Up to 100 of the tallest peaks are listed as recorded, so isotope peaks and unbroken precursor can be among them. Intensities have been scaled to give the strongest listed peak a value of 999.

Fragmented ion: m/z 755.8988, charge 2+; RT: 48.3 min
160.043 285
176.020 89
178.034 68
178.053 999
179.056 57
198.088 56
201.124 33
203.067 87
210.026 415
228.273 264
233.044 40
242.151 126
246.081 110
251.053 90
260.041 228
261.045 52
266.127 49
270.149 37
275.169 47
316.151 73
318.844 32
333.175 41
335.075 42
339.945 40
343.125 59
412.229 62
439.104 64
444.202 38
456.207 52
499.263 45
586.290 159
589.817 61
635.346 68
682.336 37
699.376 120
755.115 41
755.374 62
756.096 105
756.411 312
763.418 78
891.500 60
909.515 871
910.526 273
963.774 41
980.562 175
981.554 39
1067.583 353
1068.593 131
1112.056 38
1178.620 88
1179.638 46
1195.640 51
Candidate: SDIQSAPLLSSHQK, 0.99
Elemental formula: C64H107N19O23
Calculated monoisotopic mass: 1509.7787 Da
Measured neutral mass: 1509.783 Da
Annotated peaks:
b2+	203.067
y2+	275.169
b3+	316.151
y3+	412.229
b4+	444.202
y4+	499.263
y5+	586.290
y11-NH3++	589.817
int PLLSSH	635.346
y6+	699.376
y8-H2O+	891.500
y8+	909.515
y8+ isotope	910.526
y9+	980.562
y10+	1067.583
y10+ isotope	1068.593
y11-NH3+	1178.620
y11+	1195.640

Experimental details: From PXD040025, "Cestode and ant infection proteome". The sample was obtained from Temnothorax nylanderi. Enzyme: trypsin. The measurements used Q Exactive HF as the mass spectrometer and HCD for fragmentation.